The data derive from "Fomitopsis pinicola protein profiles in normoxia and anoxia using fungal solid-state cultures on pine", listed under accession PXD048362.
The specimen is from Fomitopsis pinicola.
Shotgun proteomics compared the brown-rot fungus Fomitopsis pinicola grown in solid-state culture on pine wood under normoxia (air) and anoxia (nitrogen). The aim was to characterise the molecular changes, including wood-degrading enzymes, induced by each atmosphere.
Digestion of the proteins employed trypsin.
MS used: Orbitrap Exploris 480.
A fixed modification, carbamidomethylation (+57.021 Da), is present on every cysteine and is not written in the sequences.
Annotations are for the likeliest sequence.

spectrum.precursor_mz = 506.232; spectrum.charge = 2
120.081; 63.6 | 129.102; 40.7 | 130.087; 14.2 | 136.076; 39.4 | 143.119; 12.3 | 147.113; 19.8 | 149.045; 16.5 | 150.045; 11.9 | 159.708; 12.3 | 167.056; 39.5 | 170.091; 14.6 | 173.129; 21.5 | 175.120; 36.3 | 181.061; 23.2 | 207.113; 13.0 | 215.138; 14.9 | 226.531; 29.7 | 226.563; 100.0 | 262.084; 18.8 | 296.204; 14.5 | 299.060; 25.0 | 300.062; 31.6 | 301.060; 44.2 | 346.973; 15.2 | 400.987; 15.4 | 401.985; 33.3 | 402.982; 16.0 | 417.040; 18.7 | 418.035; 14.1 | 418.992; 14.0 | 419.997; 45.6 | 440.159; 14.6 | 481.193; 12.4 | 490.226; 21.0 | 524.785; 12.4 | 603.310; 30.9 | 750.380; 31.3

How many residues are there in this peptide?
The peptide has 8 residues.

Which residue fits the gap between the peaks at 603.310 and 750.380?
Taking the difference yields 147.070, in agreement with phenylalanine (F), residue mass 147.068.

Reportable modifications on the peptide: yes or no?
Yes. What should be reported: oxidation on M2.

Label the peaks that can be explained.
175.120 is y1 +R, 490.226 is y4 +AED, 603.310 is y5 +L, 750.380 is y6 +F, 262.084 is b2 +NM[Oxidation], 120.081 is immonium F

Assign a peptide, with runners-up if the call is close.
NM[Oxidation]FLAEDR (prob. 98%)

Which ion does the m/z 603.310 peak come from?
m/z 603.310, ion y5, the last 5 residues (LAEDR), charge 1+.

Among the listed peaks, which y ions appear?
y1, y4, y5 and y6.

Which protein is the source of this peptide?
Chitin synthase (DAEQUDRAFT_722681, A0A165SV25, Daedalea quercina), residues 469 to 476 (other genes whose proteins hold it: 1).